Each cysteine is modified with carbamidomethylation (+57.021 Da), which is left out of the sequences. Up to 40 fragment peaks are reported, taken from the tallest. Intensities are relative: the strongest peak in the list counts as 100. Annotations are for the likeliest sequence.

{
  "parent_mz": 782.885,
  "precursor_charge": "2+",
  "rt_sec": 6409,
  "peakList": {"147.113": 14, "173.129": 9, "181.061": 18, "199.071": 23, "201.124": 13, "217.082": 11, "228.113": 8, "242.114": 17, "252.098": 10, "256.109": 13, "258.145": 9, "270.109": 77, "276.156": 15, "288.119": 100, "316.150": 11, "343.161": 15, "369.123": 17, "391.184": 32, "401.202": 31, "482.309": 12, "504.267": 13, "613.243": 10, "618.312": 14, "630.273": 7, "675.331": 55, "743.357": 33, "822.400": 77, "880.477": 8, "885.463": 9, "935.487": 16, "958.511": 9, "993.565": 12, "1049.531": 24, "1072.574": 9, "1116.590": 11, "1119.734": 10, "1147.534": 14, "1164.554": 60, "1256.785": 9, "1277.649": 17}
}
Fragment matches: 147.113 = y1 +K; 276.156 = y2 +E; 391.184 = y3 +D; 504.267 = y4 +I; 618.312 = y5 +N; 675.331 = y6 +G; 822.400 = y7 +F; 935.487 = y8 +L; 1049.531 = y9 +N; 1164.554 = y10 +D; 1277.649 = y11 +I; 217.082 = b2 +(+42.01)-SS; 288.119 = b3 +A; 401.202 = b4 +I; 630.273 = b6 +DN; 743.357 = b7 +L; 258.145 = y2-H2O; 1147.534 = y10-NH3; 199.071 = b2-H2O; 270.109 = b3-H2O; 613.243 = b6-NH3; 343.161 = IDN internal
Putative peptide: (+42.01)-SSAIDNLFGNIDEK
Match confidence: 0.90
Alternatives: none
Modifications: acetylation on the N-terminus
Monoisotopic mass: 1563.7417 Da
Intensity explained: 76%
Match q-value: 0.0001
From protein: Nucleolar protein 12 (NOP12, Q08208)
Residues the ladder does not order: S1-S2

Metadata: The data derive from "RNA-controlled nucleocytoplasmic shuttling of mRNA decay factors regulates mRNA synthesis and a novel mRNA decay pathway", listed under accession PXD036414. The sample comes from Saccharomyces cerevisiae. The sample: treatment: anti-FLAG pull-down (bait Xrn1-FLAG); extract: SDS-PAGE in-gel tryptic digest. Digestion was done with trypsin. Fragmentation by HCD; spectra measured on Q Exactive.